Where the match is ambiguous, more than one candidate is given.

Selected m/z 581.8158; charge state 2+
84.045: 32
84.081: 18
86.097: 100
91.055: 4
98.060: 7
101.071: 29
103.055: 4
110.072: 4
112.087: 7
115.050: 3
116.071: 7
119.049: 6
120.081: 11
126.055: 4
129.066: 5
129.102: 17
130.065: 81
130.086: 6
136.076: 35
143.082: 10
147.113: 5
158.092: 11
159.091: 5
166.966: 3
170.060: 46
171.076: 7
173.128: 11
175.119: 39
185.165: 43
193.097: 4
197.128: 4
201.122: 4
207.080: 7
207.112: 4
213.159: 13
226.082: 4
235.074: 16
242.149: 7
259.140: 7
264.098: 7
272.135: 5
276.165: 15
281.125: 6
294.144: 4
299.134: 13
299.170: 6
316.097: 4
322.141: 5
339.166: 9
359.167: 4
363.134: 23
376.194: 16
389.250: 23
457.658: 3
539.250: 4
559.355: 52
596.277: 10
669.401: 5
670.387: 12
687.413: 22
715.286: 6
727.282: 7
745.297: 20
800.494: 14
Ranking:
#1 M(+15.99)SQLQGILTR (0.99)
Modifications: oxidation on M1 | Molecular formula: C48H87N15O16S | Calculated mass: 1161.6176 Da | Precursor error: -0.5 ppm | Share of listed intensity explained: 47% | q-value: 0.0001 | Protein's organism: Priestia megaterium | Stretches of unproven order: M1-S2, G6-I7
Peak assignments: 84.045 -> Imm-Q-NH3, 86.097 -> Imm-L/I, 101.071 -> Imm-Q, 112.087 -> Imm-R-NH3, 158.092 -> y1-NH3, 171.076 -> b2-CH4SO, 175.119 -> y1, 207.080 -> a2, 235.074 -> b2, 259.140 -> y2-NH3, 276.165 -> y2, 299.134 -> b3-CH4SO, 299.170 -> int(LQG), 363.134 -> b3, 389.250 -> y3, 559.355 -> y5, 669.401 -> y6-H2O, 670.387 -> y6-NH3, 687.413 -> y6, 800.494 -> y7

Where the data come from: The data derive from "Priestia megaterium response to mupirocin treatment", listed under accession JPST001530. Material from Priestia megaterium NBRC 15308 = ATCC 14581 was analysed. Conditions of this sample: strain: NBRC 15308 (ATCC 14581). Digestion enzyme: trypsin. MS used: Q Exactive.